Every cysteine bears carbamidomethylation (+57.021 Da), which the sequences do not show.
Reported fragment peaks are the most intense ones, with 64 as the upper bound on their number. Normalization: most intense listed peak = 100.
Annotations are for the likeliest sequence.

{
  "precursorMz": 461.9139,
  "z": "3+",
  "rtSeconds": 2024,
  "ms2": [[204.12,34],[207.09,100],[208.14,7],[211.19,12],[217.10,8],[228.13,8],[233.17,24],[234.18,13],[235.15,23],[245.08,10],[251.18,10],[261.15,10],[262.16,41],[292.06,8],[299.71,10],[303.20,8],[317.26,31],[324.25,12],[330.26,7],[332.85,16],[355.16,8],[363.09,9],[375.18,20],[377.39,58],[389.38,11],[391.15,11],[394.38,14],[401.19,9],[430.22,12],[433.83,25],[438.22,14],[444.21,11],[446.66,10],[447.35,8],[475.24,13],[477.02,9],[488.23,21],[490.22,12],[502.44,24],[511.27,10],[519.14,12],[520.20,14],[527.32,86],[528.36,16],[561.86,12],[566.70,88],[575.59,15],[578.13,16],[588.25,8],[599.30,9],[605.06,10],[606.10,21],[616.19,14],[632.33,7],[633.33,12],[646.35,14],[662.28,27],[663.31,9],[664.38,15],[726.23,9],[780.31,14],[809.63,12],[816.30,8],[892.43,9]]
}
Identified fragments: 204.12: y2 +GK, 317.26: y3 +L, 430.22: y4 +L, 527.32: y5 +P, 664.38: y6 +H, 332.85: y6 2+, 389.38: y7 2+ +L, 892.43: y8 +D, 446.66: y8 2+, 511.27: y9 2+ +E, 575.59: y10 2+ +Q, 235.15: b2 +AY, 363.09: b3 +Q, 217.10: b2-H2O, 207.09: a2, 528.36: y5 isotope
Likeliest peptide: AYQEDLHPLLGK 0.99
Modified residues: none
Elemental formula: C63H98N16O19
Precursor error: +0.3 ppm
Intensity explained: 35%
Cleavages seen: 9 of 11
Protein: Uncharacterized protein YeaC (yeaC, P94474)
Position in protein: 2-13
Precursor neutral mass: 1382.720 Da

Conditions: The sample under study is from Bacillus subtilis subsp. subtilis NCIB 3610 = ATCC 6051 = DSM 10. The sample: strain: NCIB 3610; material: pellicle biofilm cells; time: 32 h. For digestion, trypsin was used. Fragmentation method: HCD. The fragment scans are low resolution (about ±0.5 m/z).